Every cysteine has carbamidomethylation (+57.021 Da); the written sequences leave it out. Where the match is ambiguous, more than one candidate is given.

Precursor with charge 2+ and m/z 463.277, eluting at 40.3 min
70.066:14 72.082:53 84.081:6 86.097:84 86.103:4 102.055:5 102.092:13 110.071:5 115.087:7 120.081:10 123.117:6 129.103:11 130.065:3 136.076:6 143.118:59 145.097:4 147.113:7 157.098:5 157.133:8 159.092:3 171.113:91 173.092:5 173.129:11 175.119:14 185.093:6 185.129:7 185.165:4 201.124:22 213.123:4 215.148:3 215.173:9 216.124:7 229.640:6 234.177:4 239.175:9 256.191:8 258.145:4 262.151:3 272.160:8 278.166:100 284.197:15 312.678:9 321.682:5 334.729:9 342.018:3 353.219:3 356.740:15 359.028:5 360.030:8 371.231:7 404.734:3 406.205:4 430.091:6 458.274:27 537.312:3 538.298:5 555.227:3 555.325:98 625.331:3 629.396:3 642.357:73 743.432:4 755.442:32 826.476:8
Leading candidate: VALSPPVSR
Confidence in the match: 99%
Modified residues: none; Formula: C41H72N12O12; Calculated monoisotopic mass: 924.5393 Da; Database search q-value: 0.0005; Source protein: NAD(P)-binding domain-containing protein (Esi_0008_0138, D7G711); Position in protein: 300-308; Organism: Ectocarpus siliculosus; Neutral mass: 924.539 Da
Explained peaks: imm(P) (70.07), imm(V) (72.08), imm(L/I) (86.10), a2 (143.12), SP-CO internal (157.10), AL-CO internal (157.13), b2 (171.11), LS-CO internal (173.13), y1 (175.12), SP internal (185.09), AL internal (185.13), LS internal (201.12), y4^2 (229.64), y2 (262.15), ALS internal (272.16), y5^2 (278.17), b3 (284.20), y6-H2O^2 (312.68), y6^2 (321.68), b4-H2O (353.22), b4 (371.23), y8-H2O^2 (404.73), y4 (458.27), y5-H2O (537.31), y5-NH3 (538.30), y5 (555.33), y6-NH3 (625.33), y6 (642.36), y7 (755.44), y8 (826.48)

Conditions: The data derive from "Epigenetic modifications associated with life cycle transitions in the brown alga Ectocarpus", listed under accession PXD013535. Source species: Ectocarpus siliculosus. Proteins were proteolysed with trypsin. MS instrument: Q Exactive HF-X | fragmentation: HCD.